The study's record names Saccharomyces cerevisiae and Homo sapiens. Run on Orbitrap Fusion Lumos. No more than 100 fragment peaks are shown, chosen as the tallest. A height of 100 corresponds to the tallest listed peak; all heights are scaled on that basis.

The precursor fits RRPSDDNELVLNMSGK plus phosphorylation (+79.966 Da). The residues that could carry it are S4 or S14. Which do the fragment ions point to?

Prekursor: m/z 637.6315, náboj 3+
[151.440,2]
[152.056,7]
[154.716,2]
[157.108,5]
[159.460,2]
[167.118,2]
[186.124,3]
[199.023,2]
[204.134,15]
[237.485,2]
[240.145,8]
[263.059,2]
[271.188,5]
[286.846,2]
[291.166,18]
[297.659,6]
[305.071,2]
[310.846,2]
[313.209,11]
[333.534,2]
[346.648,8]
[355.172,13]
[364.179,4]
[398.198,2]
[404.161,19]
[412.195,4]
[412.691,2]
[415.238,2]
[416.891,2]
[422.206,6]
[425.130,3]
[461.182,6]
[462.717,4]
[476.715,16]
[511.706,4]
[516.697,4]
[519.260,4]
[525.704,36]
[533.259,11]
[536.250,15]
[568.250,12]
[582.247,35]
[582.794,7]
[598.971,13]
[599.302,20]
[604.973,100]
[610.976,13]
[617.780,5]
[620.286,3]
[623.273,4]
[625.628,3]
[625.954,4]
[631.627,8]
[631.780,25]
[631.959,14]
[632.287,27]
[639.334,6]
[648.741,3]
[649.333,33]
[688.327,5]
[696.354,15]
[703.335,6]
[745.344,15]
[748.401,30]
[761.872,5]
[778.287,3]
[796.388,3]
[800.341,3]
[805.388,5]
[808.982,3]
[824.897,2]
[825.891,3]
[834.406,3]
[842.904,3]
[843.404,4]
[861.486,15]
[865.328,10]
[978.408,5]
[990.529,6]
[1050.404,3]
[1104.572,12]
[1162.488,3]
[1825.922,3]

S4, not S14, is consistent with b8²⁺ at 525.704, b9²⁺ at 582.247 and y6 at 649.333. Localized to S4: RRPS[+79.9663]DDNELVLNMSGK.

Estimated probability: 99%
Matched peaks: y2 = 204.134, y3 = 291.166, y4 = 422.206, y5 = 536.250, y6 = 649.333, y7 = 748.401, y8 = 861.486, y9 = 990.529, y10 = 1104.572, b2 = 313.209, b2²⁺ = 157.108, b5²⁺ = 346.648, b6²⁺ = 404.161, b7²⁺ = 461.182, b8 = 1050.404, b8²⁺ = 525.704, b9²⁺ = 582.247, b10²⁺ = 631.780, b11²⁺ = 688.327, b12²⁺ = 745.344, y2-H2O = 186.124, b4-H3PO4²⁺ = 240.145, b5-H3PO4²⁺ = 297.659, b6-H3PO4²⁺ = 355.172, b7-H3PO4²⁺ = 412.195, b8-H3PO4²⁺ = 476.715, b8-H2O²⁺ = 516.697, b9-H3PO4²⁺ = 533.259, b10-H3PO4²⁺ = 582.794, b10-NH3²⁺ = 623.273, b11-H3PO4²⁺ = 639.334, b12-H3PO4²⁺ = 696.354, b13-H3PO4²⁺ = 761.872, b14-H3PO4²⁺ = 805.388, p-H3PO4³⁺ = 604.973, p-H2O³⁺ = 631.627, p-NH3³⁺ = 631.959, b7-H3PO4²⁺ M+1 = 412.691, p-NH3³⁺ M+1 = 632.287